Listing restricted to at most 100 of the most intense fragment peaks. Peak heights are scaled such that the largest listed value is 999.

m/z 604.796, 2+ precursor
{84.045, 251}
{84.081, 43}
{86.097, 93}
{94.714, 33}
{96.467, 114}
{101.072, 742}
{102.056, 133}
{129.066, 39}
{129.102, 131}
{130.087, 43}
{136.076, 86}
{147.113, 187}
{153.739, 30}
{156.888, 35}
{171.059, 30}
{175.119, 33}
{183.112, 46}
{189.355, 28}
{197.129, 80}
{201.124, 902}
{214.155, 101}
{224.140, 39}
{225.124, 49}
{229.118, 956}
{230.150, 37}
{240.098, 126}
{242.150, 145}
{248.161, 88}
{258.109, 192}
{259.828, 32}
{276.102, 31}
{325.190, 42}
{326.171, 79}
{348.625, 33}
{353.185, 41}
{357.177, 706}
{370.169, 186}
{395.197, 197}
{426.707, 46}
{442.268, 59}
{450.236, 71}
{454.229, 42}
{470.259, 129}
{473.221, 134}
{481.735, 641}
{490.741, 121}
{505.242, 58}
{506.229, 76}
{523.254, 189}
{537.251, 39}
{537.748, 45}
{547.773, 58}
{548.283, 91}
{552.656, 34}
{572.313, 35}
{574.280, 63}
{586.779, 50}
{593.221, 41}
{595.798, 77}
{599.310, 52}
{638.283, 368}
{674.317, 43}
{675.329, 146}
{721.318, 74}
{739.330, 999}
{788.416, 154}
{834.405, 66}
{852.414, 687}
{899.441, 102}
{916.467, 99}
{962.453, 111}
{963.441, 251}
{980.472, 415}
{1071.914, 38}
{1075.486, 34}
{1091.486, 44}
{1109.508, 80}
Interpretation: VEQLTDQM(+15.99)TK, 0.99
Modifications: oxidation on M8; Elemental formula: C49H85N13O20S; Monoisotopic mass: 1207.5755 Da; Intensity explained: 83%; Organism: Pristionchus pacificus; Measured neutral mass: 1207.577 Da; Residues whose order the peaks leave open: none
Marked peaks:
imm. E-H2O: 84.045
imm. K-NH3: 84.081
imm. L/I: 86.097
imm. Q: 101.072
imm. E: 102.056
y1-H2O: 129.102
y1-NH3: 130.087
y1: 147.113
a2: 201.124
QL-CO internal: 214.155
b2: 229.118
y2-H2O: 230.150
EQ-H2O internal: 240.098
QL internal: 242.150
y2: 248.161
EQ internal: 258.109
QM(+15.99) internal: 276.102
b3: 357.177
y6++: 370.169
y3: 395.197
y7++: 426.707
a4: 442.268
b4: 470.259
y8-H2O++: 481.735
y8++: 490.741
y4-H2O: 505.242
y4-NH3: 506.229
y4: 523.254
y5-CH4SO: 574.280
y5: 638.283
y6-CH4SO: 675.329
y6-H2O: 721.318
y6: 739.330
y7-CH4SO: 788.416
y7-H2O: 834.405
y7: 852.414
y8-H2O: 962.453
y8-NH3: 963.441
y8: 980.472
y9: 1109.508

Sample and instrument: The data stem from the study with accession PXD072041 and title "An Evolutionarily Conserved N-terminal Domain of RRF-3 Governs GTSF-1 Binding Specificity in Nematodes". Species listed for the study: Caenorhabditis briggsae and Pristionchus pacificus. Sample details: material: whole animals (gravid adults); genotype: wild type; treatment: IgG control (rabbit IgG); time: adult; extract: immunoprecipitation. Proteins were subjected to digestion with trypsin. The mass spectrometer used was Q Exactive Plus, with HCD as the fragmentation method.